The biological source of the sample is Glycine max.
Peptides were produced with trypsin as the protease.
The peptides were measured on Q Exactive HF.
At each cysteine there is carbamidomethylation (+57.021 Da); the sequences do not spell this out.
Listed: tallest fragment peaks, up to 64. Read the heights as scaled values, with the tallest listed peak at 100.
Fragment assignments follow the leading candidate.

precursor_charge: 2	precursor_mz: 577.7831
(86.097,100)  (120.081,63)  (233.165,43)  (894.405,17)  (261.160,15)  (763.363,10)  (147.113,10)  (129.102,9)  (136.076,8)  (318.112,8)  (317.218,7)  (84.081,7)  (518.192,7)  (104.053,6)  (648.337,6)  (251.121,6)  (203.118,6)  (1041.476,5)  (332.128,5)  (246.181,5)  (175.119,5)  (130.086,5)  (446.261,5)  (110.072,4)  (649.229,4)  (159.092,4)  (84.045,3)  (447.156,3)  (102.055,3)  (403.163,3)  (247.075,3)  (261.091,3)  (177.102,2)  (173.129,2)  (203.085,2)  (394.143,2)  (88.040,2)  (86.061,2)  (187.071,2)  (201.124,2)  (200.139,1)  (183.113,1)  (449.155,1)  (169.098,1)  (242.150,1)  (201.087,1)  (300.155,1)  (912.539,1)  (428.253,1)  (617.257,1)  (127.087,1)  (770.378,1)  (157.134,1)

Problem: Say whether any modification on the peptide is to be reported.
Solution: No modification to report.

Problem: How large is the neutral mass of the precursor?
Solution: The value is 1153.552 Da, the product of (m/z − 1.00728) and 2.

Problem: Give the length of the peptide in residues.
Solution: 10 residues.

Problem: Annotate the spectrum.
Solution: y1 +K 147.113, y2 +V 246.181, y3 +A 317.218, y4 +E 446.261, y6 +AM 648.337, y7 +D 763.363, y8 +M 894.405, y9 +F 1041.476, b2 +IF 261.160, y1-18 129.102, y1-17 130.086, y4-18 428.253, a2 233.165, internal DA 187.071, internal EA 201.087, internal AM 203.085, internal MD 247.075, internal ME 261.091, internal EAV 300.155, internal MDA 318.112, internal AME 332.128, internal FMD 394.143, internal AMEA 403.163, internal DAME 447.156, internal MDAM 449.155, E-18 immonium 84.045, K-17 immonium 84.081, L/I immonium 86.097, D immonium 88.040, E immonium 102.055, M immonium 104.053, F immonium 120.081

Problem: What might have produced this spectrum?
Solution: IFMDAMEAVK
Confidence in the match: 0.99
Also possible: none in contention